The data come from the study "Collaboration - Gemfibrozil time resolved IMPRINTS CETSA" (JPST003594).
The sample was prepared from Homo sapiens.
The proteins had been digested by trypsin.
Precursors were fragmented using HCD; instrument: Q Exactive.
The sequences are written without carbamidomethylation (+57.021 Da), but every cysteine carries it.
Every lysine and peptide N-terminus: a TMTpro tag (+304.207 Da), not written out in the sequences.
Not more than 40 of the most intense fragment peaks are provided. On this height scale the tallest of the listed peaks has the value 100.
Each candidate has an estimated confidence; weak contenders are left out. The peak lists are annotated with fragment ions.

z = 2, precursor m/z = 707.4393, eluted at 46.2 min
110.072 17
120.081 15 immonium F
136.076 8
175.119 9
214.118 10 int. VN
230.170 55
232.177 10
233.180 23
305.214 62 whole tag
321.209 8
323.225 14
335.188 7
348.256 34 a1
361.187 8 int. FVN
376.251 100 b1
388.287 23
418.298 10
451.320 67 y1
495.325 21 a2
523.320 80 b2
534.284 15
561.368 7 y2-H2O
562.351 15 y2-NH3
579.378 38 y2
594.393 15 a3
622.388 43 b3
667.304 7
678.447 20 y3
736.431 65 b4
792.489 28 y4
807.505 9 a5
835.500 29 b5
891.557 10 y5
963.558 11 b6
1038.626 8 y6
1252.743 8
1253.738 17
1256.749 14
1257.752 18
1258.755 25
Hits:
1. AFVNVQK, probability 99%
Calculated monoisotopic mass: 1412.8637 Da
Share of listed intensity explained: 71%
Cleavages seen: 6 of 6
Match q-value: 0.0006
Protein match: Ribosomal biogenesis factor (RBIS, Q8N0T1)
Observed mass: 1412.864 Da
Stretches of unproven order: none